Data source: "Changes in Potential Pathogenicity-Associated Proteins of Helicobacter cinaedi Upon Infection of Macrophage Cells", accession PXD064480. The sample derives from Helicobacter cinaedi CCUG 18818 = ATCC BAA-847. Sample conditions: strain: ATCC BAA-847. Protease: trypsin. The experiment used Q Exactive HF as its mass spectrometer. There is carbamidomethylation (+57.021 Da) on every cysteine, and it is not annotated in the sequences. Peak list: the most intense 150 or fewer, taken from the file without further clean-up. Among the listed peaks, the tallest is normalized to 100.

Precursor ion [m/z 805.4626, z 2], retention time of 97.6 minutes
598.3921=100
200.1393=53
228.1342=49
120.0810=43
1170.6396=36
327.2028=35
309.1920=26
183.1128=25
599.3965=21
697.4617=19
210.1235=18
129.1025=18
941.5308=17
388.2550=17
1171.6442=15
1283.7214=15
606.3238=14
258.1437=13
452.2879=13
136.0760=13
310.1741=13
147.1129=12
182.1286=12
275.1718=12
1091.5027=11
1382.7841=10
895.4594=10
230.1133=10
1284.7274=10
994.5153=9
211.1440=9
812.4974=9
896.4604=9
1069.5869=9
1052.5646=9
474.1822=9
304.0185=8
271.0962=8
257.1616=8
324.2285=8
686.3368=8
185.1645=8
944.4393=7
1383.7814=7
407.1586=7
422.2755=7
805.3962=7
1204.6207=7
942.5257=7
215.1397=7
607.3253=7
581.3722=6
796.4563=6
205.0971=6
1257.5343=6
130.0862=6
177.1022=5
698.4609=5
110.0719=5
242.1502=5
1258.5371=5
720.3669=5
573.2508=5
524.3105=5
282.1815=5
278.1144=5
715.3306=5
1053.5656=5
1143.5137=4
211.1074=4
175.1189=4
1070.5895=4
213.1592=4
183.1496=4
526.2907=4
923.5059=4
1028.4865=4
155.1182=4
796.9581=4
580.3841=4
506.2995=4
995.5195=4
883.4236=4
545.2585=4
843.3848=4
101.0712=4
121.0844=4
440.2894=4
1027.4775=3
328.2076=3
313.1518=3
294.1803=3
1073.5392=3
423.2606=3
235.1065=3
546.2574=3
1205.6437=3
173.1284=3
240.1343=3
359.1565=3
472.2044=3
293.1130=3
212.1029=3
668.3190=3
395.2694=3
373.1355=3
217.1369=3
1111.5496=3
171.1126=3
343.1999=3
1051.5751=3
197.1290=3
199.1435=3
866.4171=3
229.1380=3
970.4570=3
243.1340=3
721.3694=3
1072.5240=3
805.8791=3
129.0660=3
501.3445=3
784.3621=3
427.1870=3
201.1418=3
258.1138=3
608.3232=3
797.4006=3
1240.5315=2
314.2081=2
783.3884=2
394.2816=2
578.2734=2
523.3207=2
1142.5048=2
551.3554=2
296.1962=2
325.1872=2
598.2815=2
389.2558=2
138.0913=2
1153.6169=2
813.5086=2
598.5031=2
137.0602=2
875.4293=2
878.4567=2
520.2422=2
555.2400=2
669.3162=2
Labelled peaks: 147.11 -> y1+; 275.17 -> y2+; 388.26 -> y3+; 501.34 -> y4+; 598.39 -> y5+; 697.46 -> y6+; 941.53 -> y8+; 1069.59 -> y9+; 1170.64 -> y10+; 1283.72 -> y11+; 1382.78 -> y12+; 228.13 -> b2+; 327.20 -> b3+; 440.29 -> b4+; 129.10 -> y1-H2O+; 130.09 -> y1-NH3+; 257.16 -> y2-H2O+; 258.14 -> y2-NH3+; 1051.58 -> y9-H2O+; 1052.56 -> y9-NH3+; 526.29 -> y9-H2O++; 1153.62 -> y10-NH3+; 210.12 -> b2-H2O+; 211.11 -> b2-NH3+; 309.19 -> b3-H2O+; 310.17 -> b3-NH3+; 422.28 -> b4-H2O+; 423.26 -> b4-NH3+; 523.32 -> b5-H2O+; 524.31 -> b5-NH3+; 895.46 -> b8-H2O+; 994.52 -> b9-H2O+; 1205.64 -> b11-NH3+; 101.07 -> a1+; 200.14 -> a2+; 796.46 -> prec-H2O++; 183.15 -> int. PL-CO; 185.16 -> int. VI-CO; 197.13 -> int. VP; 199.14 -> int. VV; 211.14 -> int. PL; 212.10 -> int. TQ-H2O; 213.16 -> int. VI; 215.14 -> int. IT; 230.11 -> int. TQ; 242.15 -> int. LQ; 296.20 -> int. VIT-H2O; 314.21 -> int. VIT; 324.23 -> int. PLL; 325.19 -> int. ITQ-H2O; 343.20 -> int. ITQ; 359.16 -> int. TQE; 373.14 -> int. QED; 452.29 -> int. PLLQ; 472.20 -> int. QEDV; 474.18 -> int. TQED; 201.14 -> a2+ 13C; 229.14 -> b2+ 13C; 328.21 -> b3+ 13C; 389.26 -> y3+ 13C; 599.40 -> y5+ 13C; 698.46 -> y6+ 13C; 796.96 -> prec-H2O++ 13C; 896.46 -> b8-H2O+ 13C; 942.53 -> y8+ 13C; 995.52 -> b9-H2O+ 13C; 1053.57 -> y9-NH3+ 13C; 1070.59 -> y9+ 13C; 1171.64 -> y10+ 13C; 1284.73 -> y11+ 13C; 1383.78 -> y12+ 13C
Best hit: QVVITQEDVPLLQK
Estimated probability: 0.99
Modifications: none | Monoisotopic mass: 1608.9087 Da | Error: +1.2 ppm | Backbone bonds with an ion: 11 of 13 | Protein's organism: Helicobacter cinaedi | Residues whose order the peaks leave open: Q1-V2, E7-D8